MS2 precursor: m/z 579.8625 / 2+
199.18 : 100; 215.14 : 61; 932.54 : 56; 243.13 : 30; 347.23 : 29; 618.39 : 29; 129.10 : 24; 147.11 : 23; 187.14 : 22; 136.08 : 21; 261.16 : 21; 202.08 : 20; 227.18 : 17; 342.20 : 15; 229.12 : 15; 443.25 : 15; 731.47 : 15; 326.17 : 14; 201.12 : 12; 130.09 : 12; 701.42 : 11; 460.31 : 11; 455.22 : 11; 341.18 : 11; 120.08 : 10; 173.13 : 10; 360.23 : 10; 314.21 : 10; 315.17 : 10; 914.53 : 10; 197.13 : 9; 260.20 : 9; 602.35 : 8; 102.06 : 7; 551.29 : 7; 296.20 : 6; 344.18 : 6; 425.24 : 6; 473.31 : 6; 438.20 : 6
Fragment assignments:
147.11 y_1 +K
260.20 y_2 +L
347.23 y_3 +S
460.31 y_4 +I
618.39 y_6 +GT
731.47 y_7 +L
932.54 y_9 +SN
227.18 b_2 +II
314.21 b_3 +S
129.10 y_1-18
130.09 y_1-17
914.53 y_9-18
296.20 b_3-18
199.18 a_2
173.13 int IS-28
187.14 int TI-28
197.13 int TI-18
201.12 int IS
202.08 int SN
215.14 int TI
315.17 int ISN
Rank 1: IISNLGTISLK
Match confidence: confident
PTMs: none; Theoretical neutral mass: 1157.7020 Da; Precursor mass error: +7.3 ppm; Intensity explained: 68%; Bonds covered: 8 of 10; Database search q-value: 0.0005; Neutral mass: 1157.710 Da
Apparently also in the isolation window: IETIVEIVNK (2+, m/z 579.35): b_2 243.13, y_2 261.16, b_3 344.18, y_4 473.31, y_5 602.35, y_6 701.42

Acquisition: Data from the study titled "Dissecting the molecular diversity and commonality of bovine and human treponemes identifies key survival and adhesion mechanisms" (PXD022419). Sample conditions: organism: Treponema sp. T19; material: cell pellet. The proteins underwent trypsin digestion. Data were collected on Q Exactive.